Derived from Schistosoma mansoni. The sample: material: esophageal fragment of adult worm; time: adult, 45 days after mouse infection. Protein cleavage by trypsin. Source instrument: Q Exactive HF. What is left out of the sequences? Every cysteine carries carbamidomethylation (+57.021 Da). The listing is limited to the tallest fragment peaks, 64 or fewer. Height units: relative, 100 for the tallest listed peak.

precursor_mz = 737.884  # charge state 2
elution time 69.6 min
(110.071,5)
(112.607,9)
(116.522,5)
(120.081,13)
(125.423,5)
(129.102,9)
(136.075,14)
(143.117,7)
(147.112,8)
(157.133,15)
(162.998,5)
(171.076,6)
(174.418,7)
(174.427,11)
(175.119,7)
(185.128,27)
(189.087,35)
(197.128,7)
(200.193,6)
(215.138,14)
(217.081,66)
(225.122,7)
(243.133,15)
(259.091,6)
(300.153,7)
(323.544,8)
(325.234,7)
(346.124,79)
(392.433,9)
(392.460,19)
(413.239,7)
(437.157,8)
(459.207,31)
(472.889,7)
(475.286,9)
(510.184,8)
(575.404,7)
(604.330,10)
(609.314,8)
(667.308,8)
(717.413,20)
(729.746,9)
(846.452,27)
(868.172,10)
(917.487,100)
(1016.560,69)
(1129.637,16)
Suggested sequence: SEELVAELENTLK (0.99)
Mods: none
Calculated mass: 1473.7563 Da
Intensity explained: 68%
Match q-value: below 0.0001
Protein: Tropomyosin-1 (A0A5K4FBW8)
Position in protein: 150-162
Taxon: Schistosoma mansoni
Order taken from the database: S1-E2, N10-L12
Peak assignments: 147.112 is y1 | 475.286 is y4 | 604.330 is y5 | 717.413 is y6 | 846.452 is y7 | 917.487 is y8 | 1016.560 is y9 | 1129.637 is y10 | 217.081 is b2 | 346.124 is b3 | 459.207 is b4 | 129.102 is y1-H2O | 189.087 is a2 | 197.128 is internal TL-H2O | 215.138 is internal TL | 225.122 is internal EL-H2O | 243.133 is internal EL | 259.091 is internal EE | 300.153 is internal VAE | 413.239 is internal ELVA